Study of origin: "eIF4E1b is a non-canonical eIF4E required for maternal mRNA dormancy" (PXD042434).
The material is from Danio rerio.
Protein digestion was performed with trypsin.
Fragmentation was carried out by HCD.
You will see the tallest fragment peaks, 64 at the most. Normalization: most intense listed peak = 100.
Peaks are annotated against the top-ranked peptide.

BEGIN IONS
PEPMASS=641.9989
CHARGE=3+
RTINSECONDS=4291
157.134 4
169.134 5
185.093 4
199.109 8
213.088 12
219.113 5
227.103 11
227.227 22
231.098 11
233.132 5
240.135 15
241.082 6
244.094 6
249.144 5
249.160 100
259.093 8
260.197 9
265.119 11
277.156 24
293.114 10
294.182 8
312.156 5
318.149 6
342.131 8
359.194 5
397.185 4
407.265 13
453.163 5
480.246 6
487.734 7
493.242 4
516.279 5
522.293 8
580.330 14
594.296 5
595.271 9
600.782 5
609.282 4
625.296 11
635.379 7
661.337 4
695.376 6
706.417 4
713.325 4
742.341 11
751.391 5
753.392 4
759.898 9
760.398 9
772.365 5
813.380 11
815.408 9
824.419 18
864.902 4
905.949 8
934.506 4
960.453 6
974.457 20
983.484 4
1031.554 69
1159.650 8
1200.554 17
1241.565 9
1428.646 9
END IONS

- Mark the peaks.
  [(249.160, "a2"), (1031.554, "y9"), (277.156, "b2"), (824.419, "y14 2+"), (1200.554, "b10-H2O"), (580.330, "y10 2+"), (407.265, "y3"), (213.088, "int(ET-H2O)"), (625.296, "int(PNNALD)"), (265.119, "int(YE-CO)"), (231.098, "int(ET)"), (293.114, "int(YE)"), (760.398, "y13 2+ isotope"), (815.408, "y14-H2O 2+"), (759.898, "y13 2+"), (260.197, "y2"), (522.293, "y4"), (259.093, "int(EE)"), (905.949, "y15 2+"), (1159.650, "y10"), (635.379, "y5"), (695.376, "y12 2+"), (241.082, "int(EE-H2O)"), (516.279, "y9 2+"), (751.391, "y13-NH3 2+"), (600.782, "b10-H2O 2+"), (359.194, "int(TEK)"), (397.185, "int(PNNA)"), (934.506, "y8"), (706.417, "y6")]

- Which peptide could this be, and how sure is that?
  LYEETEKPNNALDFIK, 0.99

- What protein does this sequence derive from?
  Zgc:136962 (mycbp, Q24JV0), residues 34 to 49.

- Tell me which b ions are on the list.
  b2.

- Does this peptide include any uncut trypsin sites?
  Missed cleavages: none.

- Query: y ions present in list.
  y2, y3, y4, y5, y6, y8, y9, y10, y12, y13, y14 and y15.